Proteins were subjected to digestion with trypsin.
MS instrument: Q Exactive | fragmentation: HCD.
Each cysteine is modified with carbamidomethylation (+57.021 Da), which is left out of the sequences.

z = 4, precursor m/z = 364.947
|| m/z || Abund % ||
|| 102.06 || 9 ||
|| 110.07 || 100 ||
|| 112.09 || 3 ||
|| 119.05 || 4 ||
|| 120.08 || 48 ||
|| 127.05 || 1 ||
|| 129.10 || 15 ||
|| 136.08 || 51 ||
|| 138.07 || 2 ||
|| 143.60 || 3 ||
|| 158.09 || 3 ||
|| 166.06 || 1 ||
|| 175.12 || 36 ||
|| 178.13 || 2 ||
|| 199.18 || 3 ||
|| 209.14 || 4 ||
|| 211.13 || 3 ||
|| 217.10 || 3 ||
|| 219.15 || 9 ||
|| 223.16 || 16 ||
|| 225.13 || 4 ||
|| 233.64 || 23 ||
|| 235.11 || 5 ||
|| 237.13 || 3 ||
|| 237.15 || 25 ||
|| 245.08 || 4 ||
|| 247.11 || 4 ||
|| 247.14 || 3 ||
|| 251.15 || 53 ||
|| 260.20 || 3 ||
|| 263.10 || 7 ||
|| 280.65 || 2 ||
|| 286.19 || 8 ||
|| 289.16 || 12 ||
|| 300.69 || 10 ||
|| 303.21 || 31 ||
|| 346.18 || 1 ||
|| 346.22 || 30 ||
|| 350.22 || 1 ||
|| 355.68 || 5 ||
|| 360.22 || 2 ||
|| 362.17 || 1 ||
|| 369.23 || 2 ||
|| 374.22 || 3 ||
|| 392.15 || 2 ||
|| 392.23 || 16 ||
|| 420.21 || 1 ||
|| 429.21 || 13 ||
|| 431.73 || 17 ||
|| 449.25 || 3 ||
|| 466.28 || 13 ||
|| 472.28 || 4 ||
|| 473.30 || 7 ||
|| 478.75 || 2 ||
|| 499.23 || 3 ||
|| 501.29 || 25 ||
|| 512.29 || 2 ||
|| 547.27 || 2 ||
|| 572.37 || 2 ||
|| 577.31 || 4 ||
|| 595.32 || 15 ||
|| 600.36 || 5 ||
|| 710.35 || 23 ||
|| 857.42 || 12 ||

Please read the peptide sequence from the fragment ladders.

The neutral mass of the precursor (m/z 364.947, 4+) is 1455.759 Da.

In the y series, reading runs from the C-terminus and begins at water plus a proton (19.018):
y1 175.12: +156.10 = R
y2 303.21: +128.09 = K
y3 466.28: +163.07 = Y
y4 595.32: +129.04 = E
y5 710.35: +115.03 = D
y6 857.42: +147.07 = F
Mass difference, last y ion to MH+: 599.35 = residues not identified by this step

From the N-terminus, the b series, with one proton (1.007) as its origin:
b2 251.15: +250.14 = possibly H + L/I (order not shown)
b4 501.29: +250.14 = possibly H + L/I (order not shown)
b5 600.36: +99.07 = V

Combined: <250.14><250.14>VFDEYKR. These steps give only the mass of each gap.

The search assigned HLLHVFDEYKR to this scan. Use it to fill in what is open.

- HL: calculated 250.143, observed 250.14
- LH: calculated 250.143, observed 250.14
The peptide's calculated mass is 1455.762 Da.

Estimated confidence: near certain
Fragment annotation: 110.07 (immonium H); 251.15 (b2); 136.08 (immonium Y); 120.08 (immonium F); 175.12 (y1); 303.21 (y2); 346.22 (b3-H2O); 501.29 (b4); 233.64 (y3++); 710.35 (y5); 431.73 (b7++); 223.16 (a2); 595.32 (y4); 429.21 (y6++); 466.28 (y3); 289.16 (y4-H2O++); 857.42 (y6); 300.69 (b5++); 219.15 (int VF-CO); 102.06 (immonium E); 286.19 (y2-NH3); 263.10 (int FD); 473.30 (a4); 235.11 (int FD-CO); 600.36 (b5); 355.68 (y5++); 577.31 (y4-H2O); 225.13 (y3-NH3++); 245.08 (int DE); 209.14 (int HV-CO); 374.22 (b6++); 499.23 (int HVFD); 237.13 (int HV); 247.14 (int VF); 143.60 (y2-NH3++); 158.09 (y1-NH3); 112.09 (immonium R-NH3); 449.25 (y3-NH3); 478.75 (y7++); 572.37 (a5); 547.27 (y8++); 392.15 (int FDE); 362.17 (int VFD); 420.21 (y6-H2O++); 350.22 (int LHV)